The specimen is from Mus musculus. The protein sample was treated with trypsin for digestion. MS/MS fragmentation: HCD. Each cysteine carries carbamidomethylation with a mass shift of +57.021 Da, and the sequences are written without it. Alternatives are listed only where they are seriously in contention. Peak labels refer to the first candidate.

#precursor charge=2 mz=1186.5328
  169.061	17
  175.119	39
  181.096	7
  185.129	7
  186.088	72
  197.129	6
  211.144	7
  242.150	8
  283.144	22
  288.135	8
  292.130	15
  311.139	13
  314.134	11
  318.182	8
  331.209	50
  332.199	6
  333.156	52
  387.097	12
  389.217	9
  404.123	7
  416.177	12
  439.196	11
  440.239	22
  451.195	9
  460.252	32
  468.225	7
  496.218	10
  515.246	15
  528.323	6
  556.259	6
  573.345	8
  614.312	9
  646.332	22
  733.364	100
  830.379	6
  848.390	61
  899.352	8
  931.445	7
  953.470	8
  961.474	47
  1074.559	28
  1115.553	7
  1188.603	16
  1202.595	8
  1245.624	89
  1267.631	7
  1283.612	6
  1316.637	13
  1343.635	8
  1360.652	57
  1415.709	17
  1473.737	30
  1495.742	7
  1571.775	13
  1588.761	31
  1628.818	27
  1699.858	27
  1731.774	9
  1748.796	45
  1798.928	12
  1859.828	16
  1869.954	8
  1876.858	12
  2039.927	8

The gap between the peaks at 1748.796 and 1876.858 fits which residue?
The gap amounts to 128.062; the matching residue is glutamine (Q) at residue mass 128.059.

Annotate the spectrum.
169.06 → b2-17
175.12 → y1
186.09 → b2
283.14 → FY-28 internal
292.13 → YQ internal
311.14 → FY internal
331.21 → y3
333.16 → b3
404.12 → QCD internal
439.20 → QFY internal
460.25 → y4
468.23 → a4
496.22 → b4
614.31 → y11-18^2+
646.33 → y5
733.36 → y6
830.38 → y7-18
848.39 → y7
961.47 → y8
1074.56 → y9
1188.60 → y10
1245.62 → y11
1343.64 → y12-17
1360.65 → y12
1473.74 → y13
1588.76 → y14
1731.77 → y15-17
1748.80 → y15
1859.83 → y16-17
1876.86 → y16
2039.93 → y17

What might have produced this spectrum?
GQFYQCDLDGNLLDSWEGVR [very strong, 99%]

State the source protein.
WD repeat-containing protein 26 (Wdr26, Q8C6G8), residues 448 to 467.